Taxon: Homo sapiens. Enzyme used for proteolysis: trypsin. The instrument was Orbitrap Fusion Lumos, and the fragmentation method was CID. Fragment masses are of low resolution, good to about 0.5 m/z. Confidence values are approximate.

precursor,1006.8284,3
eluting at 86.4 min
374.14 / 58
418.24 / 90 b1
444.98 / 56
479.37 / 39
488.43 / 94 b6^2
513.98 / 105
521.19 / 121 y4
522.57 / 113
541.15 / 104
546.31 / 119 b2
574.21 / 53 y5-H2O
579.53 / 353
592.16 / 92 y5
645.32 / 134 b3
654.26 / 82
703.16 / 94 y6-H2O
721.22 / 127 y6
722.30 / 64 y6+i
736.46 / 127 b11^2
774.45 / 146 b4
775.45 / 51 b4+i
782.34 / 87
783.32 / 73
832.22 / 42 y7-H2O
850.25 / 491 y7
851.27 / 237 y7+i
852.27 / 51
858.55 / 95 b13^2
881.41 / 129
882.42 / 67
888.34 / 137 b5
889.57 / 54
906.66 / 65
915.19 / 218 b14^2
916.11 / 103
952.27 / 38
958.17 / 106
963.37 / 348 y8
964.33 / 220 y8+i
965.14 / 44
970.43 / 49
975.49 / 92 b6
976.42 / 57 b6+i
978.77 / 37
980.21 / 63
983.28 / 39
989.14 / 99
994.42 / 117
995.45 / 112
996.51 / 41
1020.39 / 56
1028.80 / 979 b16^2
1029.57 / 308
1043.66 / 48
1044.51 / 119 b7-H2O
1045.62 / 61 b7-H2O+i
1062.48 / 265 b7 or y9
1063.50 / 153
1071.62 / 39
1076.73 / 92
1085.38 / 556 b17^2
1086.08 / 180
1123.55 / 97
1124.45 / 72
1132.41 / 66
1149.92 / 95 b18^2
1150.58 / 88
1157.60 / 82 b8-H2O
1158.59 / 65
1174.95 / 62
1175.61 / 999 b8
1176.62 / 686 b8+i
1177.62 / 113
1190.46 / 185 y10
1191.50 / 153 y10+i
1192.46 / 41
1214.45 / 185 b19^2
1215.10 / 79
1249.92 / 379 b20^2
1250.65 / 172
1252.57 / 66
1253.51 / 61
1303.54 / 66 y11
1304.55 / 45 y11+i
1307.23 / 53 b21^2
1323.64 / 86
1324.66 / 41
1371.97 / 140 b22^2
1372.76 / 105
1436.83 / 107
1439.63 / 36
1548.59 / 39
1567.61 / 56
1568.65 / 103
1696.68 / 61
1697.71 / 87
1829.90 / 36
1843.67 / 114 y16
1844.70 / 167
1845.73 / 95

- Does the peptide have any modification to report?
  Yes, a TMTpro tag on the N-terminus.

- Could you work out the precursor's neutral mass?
  (m/z − 1.00728) × 3 = 3017.463 Da.

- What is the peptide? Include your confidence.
  [+304.2071]-LQVENSSLPQADEIQVIEEADEEE
Probability correct: 0.99
Lower-ranked matches: none found